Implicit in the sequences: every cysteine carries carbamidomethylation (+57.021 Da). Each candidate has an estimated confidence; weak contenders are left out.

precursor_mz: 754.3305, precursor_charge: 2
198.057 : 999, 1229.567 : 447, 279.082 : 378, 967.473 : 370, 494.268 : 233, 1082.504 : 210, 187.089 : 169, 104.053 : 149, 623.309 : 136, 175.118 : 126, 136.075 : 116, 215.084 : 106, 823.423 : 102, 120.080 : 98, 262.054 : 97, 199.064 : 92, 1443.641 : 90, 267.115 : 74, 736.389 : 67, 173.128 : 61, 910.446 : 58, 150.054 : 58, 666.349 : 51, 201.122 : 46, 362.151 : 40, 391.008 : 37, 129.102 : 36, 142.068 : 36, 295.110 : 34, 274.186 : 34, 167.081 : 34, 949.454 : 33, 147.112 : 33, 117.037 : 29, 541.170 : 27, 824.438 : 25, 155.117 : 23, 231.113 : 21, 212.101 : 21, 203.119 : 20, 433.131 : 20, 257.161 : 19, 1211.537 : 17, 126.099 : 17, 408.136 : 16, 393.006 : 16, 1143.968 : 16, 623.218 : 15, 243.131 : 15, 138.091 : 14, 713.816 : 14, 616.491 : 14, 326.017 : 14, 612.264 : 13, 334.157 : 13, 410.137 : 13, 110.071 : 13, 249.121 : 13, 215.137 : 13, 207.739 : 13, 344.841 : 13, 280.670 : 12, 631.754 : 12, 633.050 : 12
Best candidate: MM[Oxidation]FDGSSIEGYVR
Confidence: medium, 80%
Alternatives: M[Oxidation]MFDGSSIEGYVR (very low, 15%)
Localization is not certain.
Observed mass: 1506.646 Da
Interpreted peaks, taking the likeliest candidate: 1229.57 (y11+), 279.08 (b2+), 967.47 (y9+), 494.27 (y4+), 1082.50 (y10+), 104.05 (imm(M)), 623.31 (y5+), 175.12 (y1+), 136.08 (imm(Y)), 215.08 (b2-CH4SO+), 823.42 (y7+), 120.08 (imm(F)), 267.12 (int. M[Oxidation]F-CO), 736.39 (y6+), 173.13 (int. SI-CO), 910.45 (y8+), 201.12 (int. SI), 362.15 (b3-CH4SO+), 295.11 (int. M[Oxidation]F), 274.19 (y2+), 949.45 (y9-H2O+), 541.17 (b4+), 257.16 (y2-NH3+), 1211.54 (y11-H2O+), 408.14 (b3-H2O+), 243.13 (int. IE), 410.14 (int. M[Oxidation]FD), 215.14 (int. IE-CO)

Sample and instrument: The sample was digested using trypsin. Acquisition was done on Q Exactive. Fragments with a clear isotope pattern were recalculated as singly charged ions.